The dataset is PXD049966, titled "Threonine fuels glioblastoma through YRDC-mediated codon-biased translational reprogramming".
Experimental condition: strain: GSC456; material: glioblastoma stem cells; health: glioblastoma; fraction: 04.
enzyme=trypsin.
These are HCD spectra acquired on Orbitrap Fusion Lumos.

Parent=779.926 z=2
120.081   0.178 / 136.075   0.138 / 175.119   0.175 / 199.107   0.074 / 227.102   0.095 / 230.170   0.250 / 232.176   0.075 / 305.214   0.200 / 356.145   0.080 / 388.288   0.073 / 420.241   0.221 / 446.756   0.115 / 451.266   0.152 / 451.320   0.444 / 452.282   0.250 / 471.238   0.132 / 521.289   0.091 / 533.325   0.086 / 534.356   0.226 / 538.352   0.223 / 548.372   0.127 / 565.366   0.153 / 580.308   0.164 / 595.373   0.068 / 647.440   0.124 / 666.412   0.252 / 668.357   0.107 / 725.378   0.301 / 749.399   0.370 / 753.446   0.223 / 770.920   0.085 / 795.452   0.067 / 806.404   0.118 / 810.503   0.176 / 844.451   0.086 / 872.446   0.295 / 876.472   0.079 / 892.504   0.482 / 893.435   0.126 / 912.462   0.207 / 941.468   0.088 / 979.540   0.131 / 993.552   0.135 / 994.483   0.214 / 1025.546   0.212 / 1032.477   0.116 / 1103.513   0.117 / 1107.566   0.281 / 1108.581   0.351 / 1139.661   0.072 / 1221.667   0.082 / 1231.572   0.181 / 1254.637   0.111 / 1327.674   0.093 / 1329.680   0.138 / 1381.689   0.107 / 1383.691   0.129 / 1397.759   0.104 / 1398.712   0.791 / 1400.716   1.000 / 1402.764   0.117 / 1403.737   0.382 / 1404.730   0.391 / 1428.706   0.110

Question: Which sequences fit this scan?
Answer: [TMTpro]-FLTSPEELYR
Match confidence: 0.99

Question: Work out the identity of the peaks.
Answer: 120.08 is Imm-F, 136.08 is Imm-Y, 175.12 is y1, 305.21 is cleaved tag, 356.15 is int(PEE), 451.27 is y3, 452.28 is b1, 565.37 is b2, 580.31 is y4, 666.41 is b3, 753.45 is b4, 770.92 is precursor-H2O++, 806.40 is y6, 893.44 is y7, 979.54 is b6, 994.48 is y8, 1107.57 is y9, 1108.58 is b7, 1221.67 is b8

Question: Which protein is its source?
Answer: Activator of 90 kDa heat shock protein ATPase homolog 1 (AHSA1, O95433), residues 215 to 224.

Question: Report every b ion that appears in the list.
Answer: b1, b2, b3, b4, b6, b7 and b8.

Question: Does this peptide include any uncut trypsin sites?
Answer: The peptide contains none.

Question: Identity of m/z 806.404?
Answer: For m/z 806.404, the assignment is y6: the last 6 residues (PEELYR), charge 1+.